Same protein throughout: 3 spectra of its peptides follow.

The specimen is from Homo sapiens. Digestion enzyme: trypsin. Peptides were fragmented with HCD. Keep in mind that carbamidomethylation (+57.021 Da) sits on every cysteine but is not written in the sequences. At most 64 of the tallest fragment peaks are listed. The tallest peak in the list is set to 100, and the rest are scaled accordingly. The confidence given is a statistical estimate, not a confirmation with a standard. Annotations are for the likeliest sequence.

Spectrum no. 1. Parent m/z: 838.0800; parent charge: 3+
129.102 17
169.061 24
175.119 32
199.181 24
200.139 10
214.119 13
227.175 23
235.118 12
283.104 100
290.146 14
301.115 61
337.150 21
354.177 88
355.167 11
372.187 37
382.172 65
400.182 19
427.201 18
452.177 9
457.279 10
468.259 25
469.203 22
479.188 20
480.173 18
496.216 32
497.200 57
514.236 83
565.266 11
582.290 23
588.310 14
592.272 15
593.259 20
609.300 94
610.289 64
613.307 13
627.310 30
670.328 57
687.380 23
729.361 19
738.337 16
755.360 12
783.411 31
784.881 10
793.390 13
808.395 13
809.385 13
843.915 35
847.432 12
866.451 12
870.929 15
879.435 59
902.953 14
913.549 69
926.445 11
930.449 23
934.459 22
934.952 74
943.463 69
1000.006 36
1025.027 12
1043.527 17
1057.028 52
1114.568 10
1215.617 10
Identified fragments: 175.12: y1 +R; 290.15: y2 +D; 427.20: y3 +H; 613.31: y5 +VS; 670.33: y6 +G; 783.41: y7 +L; 930.45: y8 +M[+15.9949]; 1043.53: y9 +L; 1114.57: y10 +A; 1215.62: y11 +T; 729.36: y14^2 +GGQ; 793.39: y15^2 +Q; 843.92: y16^2 +T; 879.44: y17^2 +A; 943.46: y18^2 +Q; 1000.01: y19^2 +I; 1057.03: y20^2 +N; 301.12: b3 +EGN; 400.18: b4 +V; 627.31: b6 +NI; 866.45: y8-CH4SO; 784.88: y15-NH3^2; 847.43: y17-CH4SO^2; 870.93: y17-NH3^2; 934.46: y18-H2O^2; 934.95: y18-NH3^2; 1025.03: y20-CH4SO^2; 169.06: b2-H2O; 283.10: b3-H2O; 382.17: b4-H2O; 496.22: b5-H2O; 497.20: b5-NH3; 609.30: b6-H2O; 610.29: b6-NH3; 738.34: b7-NH3; 808.40: b8-H2O; 809.39: b8-NH3; 372.19: a4; 214.12: internal NV
Top candidate: EGNVNIQATQGGQTALM[+15.9949]LGVSHDR 99%

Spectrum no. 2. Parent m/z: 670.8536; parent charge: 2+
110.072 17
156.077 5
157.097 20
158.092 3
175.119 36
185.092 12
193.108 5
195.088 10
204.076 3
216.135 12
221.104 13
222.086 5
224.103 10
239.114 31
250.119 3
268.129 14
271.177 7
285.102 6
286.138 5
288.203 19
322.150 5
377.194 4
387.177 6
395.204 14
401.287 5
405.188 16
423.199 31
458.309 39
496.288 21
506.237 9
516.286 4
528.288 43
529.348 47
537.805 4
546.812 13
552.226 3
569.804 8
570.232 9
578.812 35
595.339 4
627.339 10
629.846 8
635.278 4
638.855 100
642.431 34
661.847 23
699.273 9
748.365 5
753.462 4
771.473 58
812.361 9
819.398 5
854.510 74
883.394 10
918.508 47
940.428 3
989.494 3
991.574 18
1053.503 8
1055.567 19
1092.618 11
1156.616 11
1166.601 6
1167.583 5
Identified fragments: 175.12: y1 +R; 288.20: y2 +L; 401.29: y3 +L; 458.31: y4 +G; 529.35: y5 +A; 642.43: y6 +I; 771.47: y7 +E; 918.51: y8 +M[+15.9949]; 1055.57: y9 +H; 528.29: y9^2; 1156.62: y10 +T; 578.81: y10^2; 627.34: y11^2 +P; 185.09: b2 +SP; 286.14: b3 +T; 423.20: b4 +H; 570.23: b5 +M[+15.9949]; 699.27: b6 +E; 812.36: b7 +I; 883.39: b8 +A; 940.43: b9 +G; 1053.50: b10 +L; 158.09: y1-NH3; 271.18: y2-NH3; 753.46: y7-H2O; 854.51: y8-CH4SO; 991.57: y9-CH4SO; 496.29: y9-CH4SO^2; 1092.62: y10-CH4SO; 546.81: y10-CH4SO^2; 569.80: y10-H2O^2; 595.34: y11-CH4SO^2; 268.13: b3-H2O; 405.19: b4-H2O; 506.24: b5-CH4SO; 552.23: b5-H2O; 635.28: b6-CH4SO; 748.37: b7-CH4SO; 819.40: b8-CH4SO; 157.10: a2; 395.20: a4; 638.86: precursor-CH4SO^2; 661.85: precursor-H2O^2; 221.10: internal TH-H2O; 239.11: internal TH; 285.10: internal HM[+15.9949]; 110.07: immonium H
Top candidate: SPTHM[+15.9949]EIAGLLR 99%

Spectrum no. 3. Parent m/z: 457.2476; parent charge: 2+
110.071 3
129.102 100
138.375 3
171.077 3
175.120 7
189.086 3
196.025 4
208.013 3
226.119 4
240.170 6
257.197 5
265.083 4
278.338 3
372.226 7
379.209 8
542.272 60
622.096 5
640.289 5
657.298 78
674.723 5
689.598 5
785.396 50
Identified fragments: 175.12: y1 +R; 379.21: y3 +GF; 542.27: y4 +Y; 657.30: y5 +D; 785.40: y6 +K; 257.20: b2 +KK; 372.23: b3 +D; 240.17: b2-NH3
Top candidate: KKDYGFR 99%

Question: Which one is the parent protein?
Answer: KN motif and ankyrin repeat domain-containing protein 4 (KANK4, Q5T7N3).

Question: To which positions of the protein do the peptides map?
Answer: KKDYGFR (647-653), EGNVNIQATQGGQTALMLGVSHDR (885-908), SPTHMEIAGLLR (973-984).

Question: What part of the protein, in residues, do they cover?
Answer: 4%, that is 43 of 995 residues.